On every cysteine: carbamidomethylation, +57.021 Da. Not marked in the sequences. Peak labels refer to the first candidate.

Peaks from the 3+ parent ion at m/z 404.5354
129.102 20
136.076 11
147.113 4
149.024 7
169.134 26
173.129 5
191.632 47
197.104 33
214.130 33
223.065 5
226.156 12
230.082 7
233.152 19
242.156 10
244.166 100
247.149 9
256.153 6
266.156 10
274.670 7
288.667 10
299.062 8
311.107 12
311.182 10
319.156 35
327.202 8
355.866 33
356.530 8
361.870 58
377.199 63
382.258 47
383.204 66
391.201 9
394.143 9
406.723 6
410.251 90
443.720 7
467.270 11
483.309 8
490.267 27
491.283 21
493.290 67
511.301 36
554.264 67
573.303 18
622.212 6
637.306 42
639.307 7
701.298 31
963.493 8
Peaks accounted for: y1-H2O = 129.102 | imm. Y = 136.076 | y1 = 147.113 | b2-NH3 = 197.104 | b2 = 214.130 | y2-H2O = 226.156 | y2 = 244.166 | b5-H2O++ = 247.149 | b5++ = 256.153 | internal-M[Oxidation]Y = 311.107 | b3 = 311.182 | y3-CH4SO = 327.202 | a4 = 382.258 | prec-CH4SO+++ = 383.204 | y3 = 391.201 | b4 = 410.251 | y4-CH4SO = 490.267 | b5-H2O = 493.290 | b5 = 511.301 | y4 = 554.264 | y5-CH4SO = 637.306 | y5 = 701.298
Sequences that fit:
1. GRPVTM[Oxidation]YM[Oxidation]PK 0.99
Mods: oxidation on M6 and oxidation on M8 | Theoretical neutral mass: 1210.5839 Da | Intensity explained: 62% | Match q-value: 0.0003 | Species: Mus musculus | Observed mass: 1210.584 Da | Order not fixed by the main ion series: G1-R2

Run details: Sample source (organism): Mus musculus. Peptides were produced with trypsin as the protease. How were the spectra acquired? On Q Exactive, using HCD.